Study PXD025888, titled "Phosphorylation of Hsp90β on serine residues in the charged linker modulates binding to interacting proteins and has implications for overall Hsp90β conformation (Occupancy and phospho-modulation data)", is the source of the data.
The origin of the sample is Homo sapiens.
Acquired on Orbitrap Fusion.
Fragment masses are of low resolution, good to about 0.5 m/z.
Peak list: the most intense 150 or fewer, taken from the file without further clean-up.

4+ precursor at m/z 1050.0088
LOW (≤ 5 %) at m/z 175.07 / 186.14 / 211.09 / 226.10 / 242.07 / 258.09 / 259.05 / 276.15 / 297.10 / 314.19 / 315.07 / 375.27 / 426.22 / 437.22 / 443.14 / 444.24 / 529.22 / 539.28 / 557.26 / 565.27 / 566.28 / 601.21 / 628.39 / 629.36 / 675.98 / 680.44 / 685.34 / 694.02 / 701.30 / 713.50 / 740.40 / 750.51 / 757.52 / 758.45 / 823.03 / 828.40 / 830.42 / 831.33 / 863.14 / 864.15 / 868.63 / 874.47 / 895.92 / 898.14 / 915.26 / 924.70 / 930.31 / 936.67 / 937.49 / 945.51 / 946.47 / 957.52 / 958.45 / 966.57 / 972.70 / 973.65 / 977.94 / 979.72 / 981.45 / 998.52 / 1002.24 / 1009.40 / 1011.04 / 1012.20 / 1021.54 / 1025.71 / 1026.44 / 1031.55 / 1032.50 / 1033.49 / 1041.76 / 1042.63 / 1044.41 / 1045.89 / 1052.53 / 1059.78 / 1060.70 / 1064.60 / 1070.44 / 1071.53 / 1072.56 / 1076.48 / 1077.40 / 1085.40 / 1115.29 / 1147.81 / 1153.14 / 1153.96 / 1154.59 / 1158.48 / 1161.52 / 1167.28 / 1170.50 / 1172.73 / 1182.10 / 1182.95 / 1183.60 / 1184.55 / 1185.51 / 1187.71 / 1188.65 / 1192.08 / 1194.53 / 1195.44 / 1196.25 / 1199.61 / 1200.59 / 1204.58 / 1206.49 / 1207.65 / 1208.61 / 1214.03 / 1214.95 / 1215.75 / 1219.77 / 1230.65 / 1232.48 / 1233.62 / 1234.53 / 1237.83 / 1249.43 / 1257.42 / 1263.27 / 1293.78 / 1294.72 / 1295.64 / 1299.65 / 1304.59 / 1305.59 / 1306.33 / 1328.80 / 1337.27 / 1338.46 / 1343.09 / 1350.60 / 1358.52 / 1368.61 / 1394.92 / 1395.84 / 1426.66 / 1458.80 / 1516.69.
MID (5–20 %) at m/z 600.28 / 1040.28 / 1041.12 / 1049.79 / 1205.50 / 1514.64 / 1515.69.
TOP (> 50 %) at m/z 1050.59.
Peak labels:
276.15 → y2 +EK
375.27 → y3 +V
600.28 → y5 +PQ
701.30 → y6 +T
830.42 → y7 +E
945.51 → y8 +D
1076.48 → y9 +M
1205.50 → y10 +E
1304.59 → y11 +V
1514.64 → y13 +PL
1040.28 → y18²⁺
1153.14 → y20²⁺ +PE
186.14 → b2 +GK
315.07 → b3 +E
444.24 → b4 +E
557.26 → b5 +L
628.39 → b6 +A
828.40 → b8 +EA
957.52 → b9 +E
1070.44 → b10 +I
1183.60 → b11 +I
1426.66 → b13 +KD
1214.03 → b22²⁺
258.09 → y2-H2O
297.10 → b3-H2O
426.22 → b4-H2O
539.28 → b5-H2O
1052.53 → b10-H2O
898.14 → b17-H3PO4²⁺
1011.04 → b19-H3PO4²⁺
1199.61 → b33-H3PO4³⁺
1025.71 → parent-H3PO4⁴⁺
601.21 → y5 M+1
831.33 → y7 M+1
1071.53 → b10 M+1
1077.40 → y9 M+1
1184.55 → b11 M+1
1206.49 → y10 M+1
1515.69 → y13 M+1
Match: GKEELAEAEIIKDSPDS[Phospho]PEPPNKKPLVEMDETPQVEK
Conf.: 50%
Runners-up: GKEELAEAEIIKDS[Phospho]PDSPEPPNKKPLVEMDETPQVEK [45%]
Protein: Integrator complex subunit 13 (INTS13, Q9NVM9)
Residues: 610-646